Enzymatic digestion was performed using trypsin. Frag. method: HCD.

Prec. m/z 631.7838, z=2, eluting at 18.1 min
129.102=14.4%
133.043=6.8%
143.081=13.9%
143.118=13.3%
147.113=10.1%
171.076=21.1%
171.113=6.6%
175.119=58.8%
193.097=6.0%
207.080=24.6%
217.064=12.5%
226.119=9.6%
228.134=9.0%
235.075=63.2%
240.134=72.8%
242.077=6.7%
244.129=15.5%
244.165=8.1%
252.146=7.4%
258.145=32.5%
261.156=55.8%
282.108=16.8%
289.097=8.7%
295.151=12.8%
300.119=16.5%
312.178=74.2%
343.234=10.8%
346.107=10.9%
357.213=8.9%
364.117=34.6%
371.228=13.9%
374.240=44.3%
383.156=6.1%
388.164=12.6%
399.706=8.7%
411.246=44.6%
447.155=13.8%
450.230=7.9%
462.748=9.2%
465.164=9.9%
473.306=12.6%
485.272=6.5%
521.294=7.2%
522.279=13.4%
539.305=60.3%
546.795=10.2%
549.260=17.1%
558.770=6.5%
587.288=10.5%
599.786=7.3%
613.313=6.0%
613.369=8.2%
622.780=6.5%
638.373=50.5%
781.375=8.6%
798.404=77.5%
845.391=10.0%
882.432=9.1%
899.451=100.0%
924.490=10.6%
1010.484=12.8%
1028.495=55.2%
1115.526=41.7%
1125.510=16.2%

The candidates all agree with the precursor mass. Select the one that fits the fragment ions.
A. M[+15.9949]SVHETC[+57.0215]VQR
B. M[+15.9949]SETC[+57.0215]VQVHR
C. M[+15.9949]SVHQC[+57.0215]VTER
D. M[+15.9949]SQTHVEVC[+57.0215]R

Option B.

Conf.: very strong
Ions assigned: 175.119 = y_1 +R; 312.178 = y_2 +H; 411.246 = y_3 +V; 539.305 = y_4 +Q; 638.373 = y_5 +V; 798.404 = y_6 +C[+57.0215]; 399.706 = y_6²⁺; 899.451 = y_7 +T; 450.230 = y_7²⁺; 1028.495 = y_8 +E; 1115.526 = y_9 +S; 235.075 = b_2 +M[+15.9949]S; 364.117 = b_3 +E; 465.164 = b_4 +T; 295.151 = y_2-NH3; 521.294 = y_4-H2O; 522.279 = y_4-NH3; 781.375 = y_6-NH3; 882.432 = y_7-NH3; 1010.484 = y_8-H2O; 549.260 = y_9-H2O²⁺; 171.076 = b_2-CH4SO; 217.064 = b_2-H2O; 300.119 = b_3-CH4SO; 346.107 = b_3-H2O; 447.155 = b_4-H2O; 207.080 = a_2; 599.786 = parent-CH4SO²⁺; 622.780 = parent-H2O²⁺; 228.134 = internal-VQ; 388.164 = internal-C[+57.0215]VQ; 133.043 = imm(C(cam))